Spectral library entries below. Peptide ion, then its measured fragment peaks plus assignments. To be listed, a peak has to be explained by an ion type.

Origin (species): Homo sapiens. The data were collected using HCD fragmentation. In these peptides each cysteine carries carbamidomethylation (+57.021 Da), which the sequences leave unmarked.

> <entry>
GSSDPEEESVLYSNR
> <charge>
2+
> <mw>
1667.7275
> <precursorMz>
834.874
117.067 [7%] [a2]
127.052 [2%] [b2-H2O]
145.062 [31%] [b2]
175.120 [8%] [y1]
199.109 [22%] [int PE-CO]
203.066 [4%] [int SD]
213.089 [3%] [int DP]
214.083 [16%] [b3-H2O]
227.103 [41%] [int PE]
241.083 [5%] [int EE-H2O]
259.094 [5%] [int EE]
272.089 [3%] [int SSD-H2O]
289.163 [8%] [y2]
290.098 [4%] [int SSD]
329.111 [30%] [b4-H2O]
347.122 [22%] [b4]
356.147 [47%] [int PEE]
359.168 [4%] [y3-NH3]
376.196 [73%] [y3]
471.176 [5%] [int DPEE]
485.191 [38%] [int PEEE]
539.261 [90%] [y4]
555.209 [6%] [b6-H2O]
572.219 [7%] [int PEEES]
573.220 [20%] [b6]
652.345 [100%] [y5]
652.814 [23%] [y11-H2O++]
661.819 [80%] [y11++]
684.253 [14%] [b7-H2O]
702.260 [5%] [b7]
751.415 [30%] [y6]
838.446 [66%] [y7]
967.494 [56%] [y8]
1017.410 [5%] [b10]
1096.524 [42%] [y9]
1207.560 [6%] [y10-H2O]
1225.570 [16%] [y10]
1322.627 [54%] [y11]
Posterior probability: 99%

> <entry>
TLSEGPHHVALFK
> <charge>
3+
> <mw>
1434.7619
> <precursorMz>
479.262
110.072 [3%] [imm H]
120.081 [9%] [imm F]
129.103 [16%] [y1-H2O]
130.086 [6%] [y1-NH3]
147.113 [10%] [y1]
173.129 [14%] [int LS-CO]
183.113 [2%] [int LS-H2O]
185.130 [1%] [int AL]
187.144 [100%] [a2]
189.087 [3%] [int SE-CO]
197.129 [2%] [b2-H2O]
201.124 [9%] [int LS]
215.139 [19%] [b2]
217.082 [2%] [int SE]
294.182 [9%] [y2]
407.269 [1%] [y3]
426.248 [3%] [y7++]
503.288 [7%] [y9++]
567.809 [2%] [y10++]
577.373 [3%] [y5]
611.323 [21%] [y11++]
667.865 [2%] [y12++]
668.369 [3%] [y12++ isotope]
714.435 [3%] [y6]
851.482 [2%] [y7]
Posterior probability: 99%

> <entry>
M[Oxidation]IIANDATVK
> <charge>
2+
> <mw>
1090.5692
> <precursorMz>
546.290
129.102 [18%] [y1-H2O]
130.086 [8%] [y1-NH3]
147.113 [15%] [y1]
197.128 [4%] [b2-CH4SO]
233.132 [100%] [a2]
246.181 [7%] [y2]
261.127 [23%] [b2]
301.114 [7%] [int AND]
310.213 [5%] [b3-CH4SO]
347.229 [12%] [y3]
372.150 [5%] [int ANDA]
374.211 [14%] [b3]
414.199 [4%] [int IAND]
418.266 [12%] [y4]
514.292 [5%] [prec-CH4SO++]
533.293 [7%] [y5]
647.336 [12%] [y6]
718.373 [43%] [y7]
813.447 [4%] [y8-H2O]
831.456 [49%] [y8]
944.542 [5%] [y9]
Posterior probability: 99%

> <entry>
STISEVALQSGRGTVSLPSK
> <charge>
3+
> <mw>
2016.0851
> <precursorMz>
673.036
102.055 [15%] [imm E]
129.102 [34%] [y1-H2O]
130.086 [26%] [y1-NH3]
147.113 [54%] [y1]
157.133 [19%] [int AL-CO]
161.092 [24%] [a2]
171.077 [17%] [b2-H2O]
171.113 [16%] [int VA]
173.128 [12%] [int IS-CO]
183.113 [23%] [int IS-H2O]
185.092 [12%] [int PS]
185.128 [15%] [int AL]
187.143 [11%] [int TI-CO]
189.087 [42%] [b2]
201.124 [35%] [int IS]
215.139 [9%] [int TI]
217.082 [15%] [int SE]
234.144 [15%] [y2]
258.145 [14%] [int GTV]
284.160 [38%] [b3-H2O]
313.187 [10%] [y3-H2O]
331.198 [89%] [y3]
371.192 [10%] [b4-H2O]
387.185 [11%] [int SEVA]
608.838 [10%] [y12++]
665.378 [18%] [y13++]
700.898 [40%] [y14++]
750.427 [33%] [y15++]
750.930 [34%] [y15++ isotope]
814.948 [26%] [y16++]
849.452 [12%] [y17-H2O++]
858.470 [100%] [y17++]
915.007 [25%] [y18++]
1070.585 [12%] [y11-H2O]
Posterior probability: 99%